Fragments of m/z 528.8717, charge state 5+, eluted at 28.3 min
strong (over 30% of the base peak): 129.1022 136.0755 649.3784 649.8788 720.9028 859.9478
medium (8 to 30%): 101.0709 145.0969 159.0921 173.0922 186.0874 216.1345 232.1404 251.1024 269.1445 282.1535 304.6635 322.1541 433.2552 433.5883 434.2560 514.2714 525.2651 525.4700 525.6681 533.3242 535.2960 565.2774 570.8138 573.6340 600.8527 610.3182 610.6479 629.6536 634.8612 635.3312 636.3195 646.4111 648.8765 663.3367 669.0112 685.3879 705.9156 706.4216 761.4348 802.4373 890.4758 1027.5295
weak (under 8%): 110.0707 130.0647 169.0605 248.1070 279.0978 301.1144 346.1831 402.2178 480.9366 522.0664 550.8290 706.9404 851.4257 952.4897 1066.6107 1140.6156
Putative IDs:
* SKWYATGQDYATKLHEDLVMRK - almost certain
Explained intensity: 57% | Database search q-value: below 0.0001 | Taxon: Akkermansia muciniphila | Neutral mass: 2639.322 Da | Order not fixed by the main ion series: S1-K2, G7-Q8, M20-K22
Assigned peaks:
720.9028  y12++
129.1022  y1-H2O
859.9478  y14++
136.0755  imm. Y
173.0922  internal AT
635.3312  y16+++
685.3879  y11++
565.2774  b4
669.0112  y17+++
434.2560  y3
636.3195  b5
802.4373  y13++
533.3242  y4
573.6340  y14+++
145.0969  internal AT-CO
525.4700  prec-NH3^5
890.4758  y7
514.2714  y8++
761.4348  y6
570.8138  y9++
535.2960  y13+++
634.8612  y10++
186.0874  internal GQ
216.1345  b2
251.1024  internal DY-CO
1027.5295  y8
525.6681  prec-NH3^5 13C
646.4111  y5
159.0921  imm. W
101.0709  imm. Q
525.2651  prec-H2O^5
402.2178  b3
301.1144  internal GQD
110.0707  imm. H
480.9366  y12+++
952.4897  y16++
1140.6156  y9
279.0978  internal DY
851.4257  y14-NH3++

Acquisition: The sample was sourced from Akkermansia muciniphila ATCC BAA-835. Protein cleavage by trypsin. Instrument: Orbitrap Exploris 480 (fragmentation by HCD).